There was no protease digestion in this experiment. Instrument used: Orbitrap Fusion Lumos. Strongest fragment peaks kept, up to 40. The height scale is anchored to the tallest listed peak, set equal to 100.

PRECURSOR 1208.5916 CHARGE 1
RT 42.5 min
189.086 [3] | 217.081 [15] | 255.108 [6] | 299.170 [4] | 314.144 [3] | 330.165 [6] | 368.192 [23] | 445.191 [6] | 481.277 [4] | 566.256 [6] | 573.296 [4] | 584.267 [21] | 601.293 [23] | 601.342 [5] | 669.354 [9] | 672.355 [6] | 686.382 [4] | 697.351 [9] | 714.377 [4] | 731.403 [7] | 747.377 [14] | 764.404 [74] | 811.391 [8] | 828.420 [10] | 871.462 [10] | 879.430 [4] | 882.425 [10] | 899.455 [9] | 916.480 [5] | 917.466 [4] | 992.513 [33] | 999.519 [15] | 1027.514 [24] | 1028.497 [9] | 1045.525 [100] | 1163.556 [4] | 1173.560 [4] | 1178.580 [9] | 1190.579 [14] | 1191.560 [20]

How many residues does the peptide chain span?
Peptide length = 10 residues.

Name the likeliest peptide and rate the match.
- SELDRINAQY [0.99]

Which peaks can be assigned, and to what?
189.086 -> a(2) | 217.081 -> b(2) | 299.170 -> internal INA | 314.144 -> internal NAQ | 330.165 -> b(3) | 445.191 -> b(4) | 573.296 -> a(5) | 584.267 -> b(5)-NH3 | 601.293 -> b(5) | 686.382 -> a(6) | 697.351 -> b(6)-NH3 | 714.377 -> b(6) | 747.377 -> y(6)-NH3 | 764.404 -> y(6) | 811.391 -> b(7)-NH3 | 828.420 -> b(7) | 871.462 -> a(8) | 879.430 -> y(7) | 882.425 -> b(8)-NH3 | 899.455 -> b(8) | 992.513 -> y(8) | 999.519 -> a(9) | 1027.514 -> b(9) | 1190.579 -> p-H2O | 1191.560 -> p-NH3